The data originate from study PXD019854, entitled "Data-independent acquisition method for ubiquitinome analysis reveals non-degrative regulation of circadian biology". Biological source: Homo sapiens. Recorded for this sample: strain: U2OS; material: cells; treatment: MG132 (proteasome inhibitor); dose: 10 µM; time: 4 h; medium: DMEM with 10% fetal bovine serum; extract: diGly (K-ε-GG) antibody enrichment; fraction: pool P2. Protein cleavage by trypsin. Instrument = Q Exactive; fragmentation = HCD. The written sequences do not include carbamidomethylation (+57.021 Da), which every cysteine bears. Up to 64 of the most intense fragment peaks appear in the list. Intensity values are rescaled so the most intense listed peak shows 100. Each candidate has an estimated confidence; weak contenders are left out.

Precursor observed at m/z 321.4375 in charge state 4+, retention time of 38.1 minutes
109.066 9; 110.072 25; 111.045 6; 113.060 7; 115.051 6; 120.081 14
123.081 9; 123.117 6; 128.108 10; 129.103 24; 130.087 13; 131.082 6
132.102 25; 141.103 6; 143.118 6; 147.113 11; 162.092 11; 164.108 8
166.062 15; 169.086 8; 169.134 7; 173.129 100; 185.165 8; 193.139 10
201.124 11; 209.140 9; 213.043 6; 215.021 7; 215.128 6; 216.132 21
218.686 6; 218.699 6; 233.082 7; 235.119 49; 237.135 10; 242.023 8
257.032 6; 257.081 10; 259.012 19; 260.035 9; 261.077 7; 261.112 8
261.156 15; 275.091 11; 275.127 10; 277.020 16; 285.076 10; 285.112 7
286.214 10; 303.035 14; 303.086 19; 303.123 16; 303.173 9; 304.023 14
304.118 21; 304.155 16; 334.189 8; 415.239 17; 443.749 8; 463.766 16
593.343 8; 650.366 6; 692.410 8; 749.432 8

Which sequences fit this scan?
#1 SIVPHVFK(gg)NK - firm

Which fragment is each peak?
110.07,immonium H
120.08,immonium F
129.10,y1-H2O
130.09,y1-NH3
131.08,y2²⁺
147.11,y1
173.13,a2
201.12,b2
261.16,y2
334.19,internal-VPH
443.75,y6²⁺
650.37,y4
749.43,y5